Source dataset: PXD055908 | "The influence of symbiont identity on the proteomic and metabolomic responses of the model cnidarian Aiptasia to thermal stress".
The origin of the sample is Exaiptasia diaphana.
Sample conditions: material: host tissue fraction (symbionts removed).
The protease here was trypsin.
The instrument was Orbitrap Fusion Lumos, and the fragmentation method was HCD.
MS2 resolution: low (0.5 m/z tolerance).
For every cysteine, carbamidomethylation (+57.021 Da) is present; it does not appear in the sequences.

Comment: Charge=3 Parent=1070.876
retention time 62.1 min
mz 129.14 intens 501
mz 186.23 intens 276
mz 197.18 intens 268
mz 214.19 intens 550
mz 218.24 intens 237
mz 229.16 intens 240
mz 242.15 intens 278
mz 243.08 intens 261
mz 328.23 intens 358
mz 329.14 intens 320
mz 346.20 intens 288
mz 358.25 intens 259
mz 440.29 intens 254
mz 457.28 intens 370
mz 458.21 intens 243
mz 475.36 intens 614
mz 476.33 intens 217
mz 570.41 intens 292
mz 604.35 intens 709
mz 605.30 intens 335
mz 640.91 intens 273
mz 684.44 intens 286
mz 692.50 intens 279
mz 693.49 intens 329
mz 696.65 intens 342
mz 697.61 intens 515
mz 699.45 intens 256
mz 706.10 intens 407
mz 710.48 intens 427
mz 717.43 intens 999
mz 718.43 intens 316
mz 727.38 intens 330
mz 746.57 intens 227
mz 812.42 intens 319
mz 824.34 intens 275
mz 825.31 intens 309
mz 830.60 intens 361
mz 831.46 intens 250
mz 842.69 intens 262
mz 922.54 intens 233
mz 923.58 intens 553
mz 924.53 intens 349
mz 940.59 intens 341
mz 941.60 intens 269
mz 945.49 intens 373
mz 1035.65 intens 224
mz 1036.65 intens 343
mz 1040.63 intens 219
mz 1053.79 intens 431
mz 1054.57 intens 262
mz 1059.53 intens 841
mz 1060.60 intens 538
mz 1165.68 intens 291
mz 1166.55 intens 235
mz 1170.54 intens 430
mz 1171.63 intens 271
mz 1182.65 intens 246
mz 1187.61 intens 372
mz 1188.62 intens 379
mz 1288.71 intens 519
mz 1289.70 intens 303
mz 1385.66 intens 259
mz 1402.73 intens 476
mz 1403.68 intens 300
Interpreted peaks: 218.24 y2 +AK; 346.20 y3 +Q; 475.36 y4 +E; 604.35 y5 +E; 717.43 y6 +L; 830.60 y7 +I; 945.49 y8 +D; 1059.53 y9 +N; 1187.61 y10 +Q; 1288.71 y11 +T; 1402.73 y12 +N; 242.15 b2 +QL; 186.23 b3++ +E; 727.38 b6 +DKI; 940.59 b8 +NV; 1053.79 b9 +L; 1182.65 b10 +E; 706.10 b12++ +NN; 129.14 y1-H2O; 328.23 y3-H2O; 1385.66 y12-NH3; 842.69 y15-H2O++; 922.54 b8-H2O; 923.58 b8-NH3; 1035.65 b9-H2O; 1036.65 b9-NH3; 1165.68 b10-NH3; 214.19 a2; 699.45 y6-H2O or a6; 476.33 y4 iso1; 605.30 y5 iso1; 718.43 y6 iso1; 831.46 y7 iso1; 924.53 b8-NH3 iso1; 1060.60 y9 iso1; 1166.55 b10-NH3 iso1; 1289.70 y11 iso1; 1403.68 y12 iso1
Proposed peptide: QLEDKINVLENNVGELNTQNDILEEQAK
Match probability: 99%
Not ruled out: nothing close
Modified residues: none | Formula: C135H224N38O52 | Intensity explained: 65% | Bond coverage: 18 of 27 | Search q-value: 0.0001 | Source protein: Uncharacterized protein (A0A913WWE5) | Residues: 585-612 | Organism: Exaiptasia diaphana | Stretches of unproven order: Q1-L2, D4-I6, N7-V8, V13-L16, A27-K28